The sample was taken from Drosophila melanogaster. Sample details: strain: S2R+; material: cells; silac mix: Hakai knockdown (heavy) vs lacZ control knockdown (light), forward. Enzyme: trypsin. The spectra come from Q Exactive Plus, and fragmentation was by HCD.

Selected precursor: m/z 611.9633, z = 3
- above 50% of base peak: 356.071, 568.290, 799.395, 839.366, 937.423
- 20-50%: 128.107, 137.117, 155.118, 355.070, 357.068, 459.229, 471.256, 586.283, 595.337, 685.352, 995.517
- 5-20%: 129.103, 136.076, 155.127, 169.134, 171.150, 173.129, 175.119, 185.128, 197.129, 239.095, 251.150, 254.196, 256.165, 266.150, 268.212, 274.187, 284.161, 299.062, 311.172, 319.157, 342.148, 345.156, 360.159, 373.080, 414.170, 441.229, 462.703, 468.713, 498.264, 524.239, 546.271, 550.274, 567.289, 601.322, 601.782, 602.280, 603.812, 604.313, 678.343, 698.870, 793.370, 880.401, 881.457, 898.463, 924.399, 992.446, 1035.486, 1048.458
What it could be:
- HLANNSSDPVNVDSQAR[Label:13C(6)15N(4)], 99%
Mods: a heavy SILAC label on R17
Theoretical neutral mass: 1832.8641 Da
Precursor error: +2.2 ppm
Taxon: Drosophila melanogaster
Precursor neutral mass: 1832.868 Da
Ions assigned: {"y1": 185.128, "y2": 256.165, "y4": 471.256, "y5": 586.283, "y6": 685.352, "y7": 799.395, "y8": 898.463, "y9": 995.517, "y9²⁺": 498.264, "b2": 251.150, "b5": 550.274, "b6²⁺": 319.157, "b8": 839.366, "b9²⁺": 468.713, "b10": 1035.486, "int(PVN)": 311.172}